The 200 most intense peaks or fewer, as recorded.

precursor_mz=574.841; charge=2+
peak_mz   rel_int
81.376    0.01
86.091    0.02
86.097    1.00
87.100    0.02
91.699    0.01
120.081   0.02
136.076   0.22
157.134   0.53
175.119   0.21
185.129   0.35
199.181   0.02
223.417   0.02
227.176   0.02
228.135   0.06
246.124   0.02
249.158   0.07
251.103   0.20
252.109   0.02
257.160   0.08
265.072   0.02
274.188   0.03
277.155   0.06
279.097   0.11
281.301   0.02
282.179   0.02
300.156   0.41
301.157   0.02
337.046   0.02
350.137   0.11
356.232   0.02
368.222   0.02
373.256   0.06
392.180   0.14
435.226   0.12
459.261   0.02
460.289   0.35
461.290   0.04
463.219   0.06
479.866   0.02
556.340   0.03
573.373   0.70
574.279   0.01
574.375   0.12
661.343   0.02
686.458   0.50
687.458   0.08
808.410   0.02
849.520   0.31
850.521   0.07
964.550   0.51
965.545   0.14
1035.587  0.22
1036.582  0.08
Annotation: 175.119: y1; 274.188: y2; 373.256: y3; 460.289: y4; 686.458: y6; 849.520: y7; 964.550: y8; 1035.587: y9; 185.129: b2; 300.156: b3; 463.219: b4; 257.160: y2-NH3; 356.232: y3-NH3; 157.134: a2; 435.226: a4; 199.181: int. LL-CO; 227.176: int. LL; 249.158: int. YL-CO; 251.103: int. DY-CO; 277.155: int. YL; 279.097: int. DY; 350.137: int. ADY; 392.180: int. DYL; 86.097: imm L/I; 136.076: imm Y; 87.100: imm L/I M+1; 252.109: int. DY-CO M+1; 301.157: b3 M+1; 461.290: y4 M+1; 687.458: y6 M+1; 850.521: y7 M+1; 965.545: y8 M+1; 1036.582: y9 M+1
Likeliest peptide: LADYLLSVVR (99%)
Modifications: none
Calculated mass: 1147.6601 Da
Intensity explained: 84%
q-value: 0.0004
Protein: Carrier domain-containing protein (SMACR_07671, A0A8S9A141)
Protein positions: 635-644
Taxon: Sordaria macrospora
Observed mass: 1147.667 Da
Residues the ladder does not order: none

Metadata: Species of origin: Sordaria macrospora. The sample: genotype: wild type; medium: SWG medium. Proteolytic enzyme: trypsin. Instrument: Q Exactive HF (fragmentation by HCD).